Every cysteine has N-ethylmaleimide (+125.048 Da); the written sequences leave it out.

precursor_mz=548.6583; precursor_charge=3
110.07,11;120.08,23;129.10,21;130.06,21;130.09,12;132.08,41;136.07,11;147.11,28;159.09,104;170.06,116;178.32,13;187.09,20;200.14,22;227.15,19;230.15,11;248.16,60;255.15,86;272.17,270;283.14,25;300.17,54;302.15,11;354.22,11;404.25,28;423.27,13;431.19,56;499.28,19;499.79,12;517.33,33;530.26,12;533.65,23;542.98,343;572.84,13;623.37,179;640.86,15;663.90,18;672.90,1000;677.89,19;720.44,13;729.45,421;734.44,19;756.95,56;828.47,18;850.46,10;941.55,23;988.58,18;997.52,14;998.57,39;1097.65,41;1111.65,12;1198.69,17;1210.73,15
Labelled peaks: y1 +K at 147.11, y2 +T at 248.16, y4 +GV at 404.25, y5 +L at 517.33, y9 at 988.58, y10^2 +R at 572.84, y11^2 +T at 623.37, y12^2 +V at 672.90, y13^2 +I at 729.45, b2 +WI at 300.17, y1-H2O at 129.10, y1-NH3 at 130.09, y2-H2O at 230.15, y12-H2O^2 at 663.90, y13-H2O^2 at 720.44, b7-NH3 at 850.46, b8-NH3 at 997.52, b11-NH3^2 at 640.86, a2 at 272.17, precursor-NH3^3 at 542.98, imm. F at 120.08, imm. W at 159.09
Rank 1: WIVTRPNFILGVTK
Match probability: 0.99
Alternatives: none in contention
Molecular formula: C79H126N20O18 | Intensity explained: 77% | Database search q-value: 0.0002 | Measured neutral mass: 1642.953 Da | Stretches of unproven order: P6-I9, G11-V12

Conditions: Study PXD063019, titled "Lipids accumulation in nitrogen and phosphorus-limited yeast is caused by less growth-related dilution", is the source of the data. Species in the dataset: Yarrowia lipolytica and Rhodotorula toruloides. Sample details: strain: IFO0880; material: cells; method: label-free data-dependent acquisition, Orbitrap Fusion Lumos. Digested with trypsin. Fragmented by HCD.